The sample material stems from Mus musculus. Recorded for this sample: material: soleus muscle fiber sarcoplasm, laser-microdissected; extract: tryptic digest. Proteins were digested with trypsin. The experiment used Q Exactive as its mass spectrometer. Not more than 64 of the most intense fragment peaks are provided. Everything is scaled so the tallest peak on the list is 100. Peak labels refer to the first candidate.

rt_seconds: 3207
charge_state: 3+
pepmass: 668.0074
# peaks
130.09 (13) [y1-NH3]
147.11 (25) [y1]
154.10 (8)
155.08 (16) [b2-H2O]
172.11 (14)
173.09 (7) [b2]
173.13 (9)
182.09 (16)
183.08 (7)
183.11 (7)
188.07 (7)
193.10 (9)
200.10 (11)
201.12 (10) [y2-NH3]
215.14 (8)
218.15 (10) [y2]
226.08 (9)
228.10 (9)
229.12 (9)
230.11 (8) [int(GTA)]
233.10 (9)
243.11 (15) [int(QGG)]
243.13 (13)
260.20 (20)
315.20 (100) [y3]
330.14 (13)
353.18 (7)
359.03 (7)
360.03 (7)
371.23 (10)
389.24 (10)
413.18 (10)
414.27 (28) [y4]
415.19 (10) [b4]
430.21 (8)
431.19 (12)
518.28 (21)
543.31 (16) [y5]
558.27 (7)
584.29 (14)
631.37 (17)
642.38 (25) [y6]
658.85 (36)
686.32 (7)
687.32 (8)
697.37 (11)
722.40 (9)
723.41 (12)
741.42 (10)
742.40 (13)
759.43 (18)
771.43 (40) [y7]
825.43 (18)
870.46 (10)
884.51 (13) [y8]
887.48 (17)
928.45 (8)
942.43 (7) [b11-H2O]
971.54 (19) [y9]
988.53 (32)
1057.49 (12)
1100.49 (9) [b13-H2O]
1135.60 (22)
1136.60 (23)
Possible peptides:
1. ATNQGGSVSGTASLEVEVPAK [99%]
Precursor mass error: -0.5 ppm; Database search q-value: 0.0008; Taxon: Mus musculus; Observed mass: 2001.000 Da; Stretches of unproven order: A1-T2, N3-Q4, G5-A12